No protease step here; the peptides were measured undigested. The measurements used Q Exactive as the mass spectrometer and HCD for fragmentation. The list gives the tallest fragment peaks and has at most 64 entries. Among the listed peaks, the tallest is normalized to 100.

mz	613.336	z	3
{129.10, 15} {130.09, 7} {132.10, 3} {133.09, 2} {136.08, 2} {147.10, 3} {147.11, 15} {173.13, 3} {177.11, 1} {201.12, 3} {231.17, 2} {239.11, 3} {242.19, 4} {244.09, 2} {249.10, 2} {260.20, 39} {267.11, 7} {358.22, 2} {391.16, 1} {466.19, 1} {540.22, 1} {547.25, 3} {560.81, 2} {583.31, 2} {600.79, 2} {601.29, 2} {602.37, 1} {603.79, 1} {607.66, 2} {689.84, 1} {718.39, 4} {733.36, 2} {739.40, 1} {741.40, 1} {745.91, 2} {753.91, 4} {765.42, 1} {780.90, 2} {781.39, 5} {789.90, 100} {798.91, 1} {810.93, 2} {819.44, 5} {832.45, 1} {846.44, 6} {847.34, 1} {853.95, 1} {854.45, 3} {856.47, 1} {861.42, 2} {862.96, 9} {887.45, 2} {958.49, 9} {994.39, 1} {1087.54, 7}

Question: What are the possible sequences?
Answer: LSFVRDLNQYRADIK
Reliability: 0.99

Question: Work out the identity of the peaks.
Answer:
  129.10 y1-18
  130.09 y1-17
  136.08 Imm-Y
  147.11 y1
  173.13 a2
  201.12 b2
  242.19 y2-18
  260.20 y2
  560.81 y9(2+)
  607.66 parent-17(3+)
  718.39 b6
  745.91 y12(2+)
  765.42 y6
  780.90 b13-18(2+)
  781.39 b13-17(2+)
  789.90 b13(2+)
  810.93 y13-17(2+)
  819.44 y13(2+)
  846.44 b14(2+)
  853.95 y14-18(2+)
  854.45 y14-17(2+)
  862.96 y14(2+)

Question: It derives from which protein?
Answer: Transferrin receptor protein 1 (TFRC, P02786), residues 619 to 633.